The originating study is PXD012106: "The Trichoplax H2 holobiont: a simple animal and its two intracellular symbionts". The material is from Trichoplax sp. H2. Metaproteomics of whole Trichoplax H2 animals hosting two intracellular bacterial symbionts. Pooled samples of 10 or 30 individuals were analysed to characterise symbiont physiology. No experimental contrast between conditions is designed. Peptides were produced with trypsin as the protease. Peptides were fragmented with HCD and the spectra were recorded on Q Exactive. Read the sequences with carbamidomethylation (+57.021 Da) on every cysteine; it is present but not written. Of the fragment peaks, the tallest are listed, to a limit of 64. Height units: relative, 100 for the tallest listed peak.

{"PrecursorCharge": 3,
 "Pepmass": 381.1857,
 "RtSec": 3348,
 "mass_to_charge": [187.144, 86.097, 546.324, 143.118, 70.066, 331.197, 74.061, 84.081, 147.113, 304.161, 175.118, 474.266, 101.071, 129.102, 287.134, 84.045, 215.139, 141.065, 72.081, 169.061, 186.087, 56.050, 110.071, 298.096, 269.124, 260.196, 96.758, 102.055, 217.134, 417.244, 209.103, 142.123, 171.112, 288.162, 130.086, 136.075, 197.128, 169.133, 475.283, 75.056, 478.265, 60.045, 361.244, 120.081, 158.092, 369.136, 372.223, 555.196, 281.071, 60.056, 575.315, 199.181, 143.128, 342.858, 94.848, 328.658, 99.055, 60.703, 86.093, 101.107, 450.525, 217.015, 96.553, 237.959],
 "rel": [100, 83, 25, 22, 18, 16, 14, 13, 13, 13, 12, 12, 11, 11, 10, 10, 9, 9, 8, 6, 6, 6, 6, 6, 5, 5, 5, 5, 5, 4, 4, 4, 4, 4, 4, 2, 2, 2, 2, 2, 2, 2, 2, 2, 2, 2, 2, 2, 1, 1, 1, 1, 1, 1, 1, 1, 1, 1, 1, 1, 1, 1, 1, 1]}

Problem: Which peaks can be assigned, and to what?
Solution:
- 84.05: immonium E-H2O
- 86.10: immonium L/I
- 102.06: immonium E
- 110.07: immonium H
- 158.09: y1-NH3
- 175.12: y1
- 287.13: y2-NH3
- 298.10: b2
- 304.16: y2
- 369.14: b3
- 417.24: y3
- 474.27: y4
- 555.20: b5

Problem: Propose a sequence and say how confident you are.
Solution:
* CHAEGLGIER - 0.99